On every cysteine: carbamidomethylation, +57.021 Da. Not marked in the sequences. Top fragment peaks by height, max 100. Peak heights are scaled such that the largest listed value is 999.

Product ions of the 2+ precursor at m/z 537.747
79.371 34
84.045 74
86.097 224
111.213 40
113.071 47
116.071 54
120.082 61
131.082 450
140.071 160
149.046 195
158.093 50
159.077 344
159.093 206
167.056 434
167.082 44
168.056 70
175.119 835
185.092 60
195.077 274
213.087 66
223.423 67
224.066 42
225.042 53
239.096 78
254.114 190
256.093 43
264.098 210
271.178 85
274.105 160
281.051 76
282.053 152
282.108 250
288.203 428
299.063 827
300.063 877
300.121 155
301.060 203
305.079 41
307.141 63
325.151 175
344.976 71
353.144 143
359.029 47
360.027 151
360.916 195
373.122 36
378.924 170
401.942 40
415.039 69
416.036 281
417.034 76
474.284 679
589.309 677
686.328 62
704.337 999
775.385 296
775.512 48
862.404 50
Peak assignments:
a1: 84.05
Imm-L/I: 86.10
internal-SA-28: 131.08
y1-17: 158.09
internal-SA: 159.08
Imm-W: 159.09
y1: 175.12
a2: 185.09
b2-18: 195.08
b2: 213.09
internal-SAD-18: 256.09
y2-17: 271.18
internal-SAD: 274.11
b3-18: 282.11
y2: 288.20
b3: 300.12
b4-18: 353.14
y3: 474.28
y4: 589.31
y5-18: 686.33
y5: 704.34
y7: 862.40
Peptide matches:
* (pyro)-QTSADDWLR | firm, 99%
Theoretical neutral mass: 1073.4778 Da; Matched intensity: 53%; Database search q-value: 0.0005; Protein: Catalase (SMACR_04557, A0A8S8ZIV8); Position in protein: 78-86; Observed mass: 1073.479 Da; Order not fixed by the main ion series: Q1-T2

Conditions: Derived from Sordaria macrospora. The sample: genotype: wild type; medium: SWG medium. Digest: trypsin. Spectra from Q Exactive HF, fragmentation method HCD.